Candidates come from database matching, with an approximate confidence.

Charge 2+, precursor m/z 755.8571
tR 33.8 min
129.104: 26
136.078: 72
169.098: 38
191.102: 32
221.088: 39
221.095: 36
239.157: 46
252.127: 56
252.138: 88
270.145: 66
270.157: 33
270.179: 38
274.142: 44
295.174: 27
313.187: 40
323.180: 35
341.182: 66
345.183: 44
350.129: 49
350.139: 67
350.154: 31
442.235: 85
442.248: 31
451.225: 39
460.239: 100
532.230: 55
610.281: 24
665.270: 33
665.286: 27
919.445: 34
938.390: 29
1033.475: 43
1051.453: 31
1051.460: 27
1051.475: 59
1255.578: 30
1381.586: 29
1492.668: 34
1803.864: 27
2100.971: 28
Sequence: YGELSDWSLPATAT
Conf.: probable, 90%
Runners-up: nothing close
PTMs: none
Formula: C68H99N15O24
Monoisotopic mass: 1509.6987 Da
Mass error: +0.6 ppm
Cleavages seen: 6 of 13
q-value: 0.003
From protein: Interleukin-27 subunit beta (EBI3, Q14213)
Residues: 211-224
Taxon: Homo sapiens
Precursor neutral mass: 1509.700 Da
Order not fixed by the main ion series: Y1-G2, L4-D6, W7-S8, P10-T12, A13-T14
Marked peaks:
460.239	y5
442.235	y5-H2O
136.078	immonium Y
350.139	b3
341.182	PATA internal
270.145	PAT internal
1051.475	b9
532.230	b5-H2O
274.142	y3-H2O
345.183	y4-H2O
1033.475	b9-H2O
169.098	PA internal
221.095	b2
665.270	b6
191.102	y2
938.390	b8

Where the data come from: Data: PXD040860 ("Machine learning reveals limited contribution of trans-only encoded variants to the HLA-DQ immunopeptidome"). Organism of origin: Homo sapiens. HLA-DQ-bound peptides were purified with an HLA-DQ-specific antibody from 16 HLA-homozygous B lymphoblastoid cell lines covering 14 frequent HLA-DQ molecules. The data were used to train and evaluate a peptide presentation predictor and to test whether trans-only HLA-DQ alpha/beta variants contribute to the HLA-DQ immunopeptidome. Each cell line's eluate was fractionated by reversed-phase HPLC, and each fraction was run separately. Experimental condition: run type: fraction series; strain: IHW09084; material: HLA-homozygous B lymphoblastoid cells; medium: RPMI with 15% fetal bovine serum and sodium pyruvate; extract: HLA-DQ-bound peptides (SPVL3 antibody affinity eluate); fraction: RP-HPLC fraction 24. The peptides were not produced by a protease digestion step. What were the spectra measured on? TripleTOF 5600.